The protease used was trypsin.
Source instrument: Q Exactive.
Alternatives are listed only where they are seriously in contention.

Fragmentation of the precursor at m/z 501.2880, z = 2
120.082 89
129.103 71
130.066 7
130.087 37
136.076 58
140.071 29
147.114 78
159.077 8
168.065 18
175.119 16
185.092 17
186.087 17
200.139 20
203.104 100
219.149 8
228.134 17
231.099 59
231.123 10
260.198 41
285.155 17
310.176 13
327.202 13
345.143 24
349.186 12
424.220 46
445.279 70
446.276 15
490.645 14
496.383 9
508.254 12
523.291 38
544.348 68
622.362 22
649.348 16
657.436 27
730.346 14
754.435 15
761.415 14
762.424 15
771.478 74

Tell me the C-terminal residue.
It is lysine (K).

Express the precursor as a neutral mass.
Computed: 1000.561 Da. Method: (m/z − 1.00728) × 2.

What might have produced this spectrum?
{"TENLVGQLK": "firm"}

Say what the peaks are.
129.103 = y1-H2O | 130.087 = y1-NH3 | 147.114 = y1 | 186.087 = int(GQ) | 200.139 = int(NL-CO) | 203.104 = a2 | 228.134 = int(NL) | 231.099 = b2 | 260.198 = y2 | 285.155 = int(VGQ) | 327.202 = int(NLV) | 345.143 = b3 | 445.279 = y4 | 544.348 = y5 | 657.436 = y6 | 771.478 = y7

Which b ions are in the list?
b2 and b3.